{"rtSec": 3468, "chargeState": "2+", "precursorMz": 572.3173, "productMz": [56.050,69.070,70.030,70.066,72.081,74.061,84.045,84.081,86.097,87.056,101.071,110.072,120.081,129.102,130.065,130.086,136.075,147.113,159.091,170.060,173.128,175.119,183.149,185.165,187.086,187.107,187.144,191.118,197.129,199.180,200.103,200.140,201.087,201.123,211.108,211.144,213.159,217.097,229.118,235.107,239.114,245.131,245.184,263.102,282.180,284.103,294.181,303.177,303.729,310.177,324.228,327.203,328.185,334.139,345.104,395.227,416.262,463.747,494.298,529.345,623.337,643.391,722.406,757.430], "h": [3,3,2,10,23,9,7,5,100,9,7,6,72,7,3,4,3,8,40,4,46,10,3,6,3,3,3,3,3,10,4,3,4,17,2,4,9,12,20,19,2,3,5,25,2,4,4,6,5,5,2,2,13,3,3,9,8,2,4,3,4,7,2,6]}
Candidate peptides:
  SLWNNLLQR, 99%
Modifications: none; Precursor mass error: +0.4 ppm; Precursor neutral mass: 1142.620 Da; Order taken from the database: S1-L2
Fragment ions: Q-NH3 immonium (84.045); L/I immonium (86.097); N immonium (87.056); Q immonium (101.071); W immonium (159.091); a2 (173.128); y1 (175.119); b2 (201.123); y2 (303.177); y3 (416.262); y7-NH3++ (463.747); y4 (529.345); y5 (643.391); y6 (757.430)
Probably co-isolated: FDASVEVTFK, charge 2, m/z 571.79; its peaks: y1 (147.113); b2 (263.102); y2 (294.181); b3 (334.139); y3 (395.227); y4 (494.298); y5 (623.337); y6 (722.406)

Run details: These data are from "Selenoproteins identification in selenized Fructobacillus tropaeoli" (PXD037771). Taxon: Fructobacillus tropaeoli. The protease here was trypsin. Mass spectrometer Q Exactive HF, fragmentation HCD.